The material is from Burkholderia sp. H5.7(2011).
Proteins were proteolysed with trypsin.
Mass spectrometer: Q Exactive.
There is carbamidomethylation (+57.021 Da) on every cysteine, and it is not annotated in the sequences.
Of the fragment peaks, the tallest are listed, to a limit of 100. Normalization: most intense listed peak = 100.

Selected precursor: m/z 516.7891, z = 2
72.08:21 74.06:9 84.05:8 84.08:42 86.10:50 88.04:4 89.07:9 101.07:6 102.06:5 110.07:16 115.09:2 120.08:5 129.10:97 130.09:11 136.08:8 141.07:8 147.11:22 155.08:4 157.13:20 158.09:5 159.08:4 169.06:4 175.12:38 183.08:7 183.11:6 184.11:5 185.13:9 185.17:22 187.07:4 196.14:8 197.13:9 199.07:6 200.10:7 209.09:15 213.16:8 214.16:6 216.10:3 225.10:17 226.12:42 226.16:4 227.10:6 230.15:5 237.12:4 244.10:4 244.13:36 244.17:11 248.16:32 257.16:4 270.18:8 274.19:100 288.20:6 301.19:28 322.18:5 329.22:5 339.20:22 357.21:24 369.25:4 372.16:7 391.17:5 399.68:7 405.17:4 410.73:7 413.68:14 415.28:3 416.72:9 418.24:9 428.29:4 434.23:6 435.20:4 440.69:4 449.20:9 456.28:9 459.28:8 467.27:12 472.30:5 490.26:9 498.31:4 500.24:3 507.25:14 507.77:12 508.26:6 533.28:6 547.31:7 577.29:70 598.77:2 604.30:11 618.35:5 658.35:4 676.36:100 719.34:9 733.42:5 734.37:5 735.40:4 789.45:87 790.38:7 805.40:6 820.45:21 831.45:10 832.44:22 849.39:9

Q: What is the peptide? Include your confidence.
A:
1) DKLVSSEVR	0.99

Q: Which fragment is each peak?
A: imm V 72.08 | imm E-H2O 84.05 | imm K-NH3 84.08 | imm L/I 86.10 | a1 88.04 | imm E 102.06 | y1-NH3 158.09 | y1 175.12 | internal-LV-CO 185.17 | internal-LV 213.16 | b2-H2O 226.12 | b2-NH3 227.10 | y4-NH3++ 237.12 | b2 244.13 | y2-NH3 257.16 | y2 274.19 | a3 329.22 | b3-H2O 339.20 | b3 357.21 | a4 428.29 | b4 456.28 | y8++ 459.28 | y4 490.26 | y5 577.29 | y6-H2O 658.35 | y6 676.36 | y7 789.45

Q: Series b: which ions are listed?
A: b2, b3 and b4.

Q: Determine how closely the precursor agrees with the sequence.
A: Referenced to the computed m/z of 516.7878, the error is +2.4 ppm.

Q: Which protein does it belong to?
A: DNA gyrase subunit B (gyrB, A0AAE8NJD7, Burkholderia cepacia), residues 362 to 370; number of other genes with the same peptide: 3.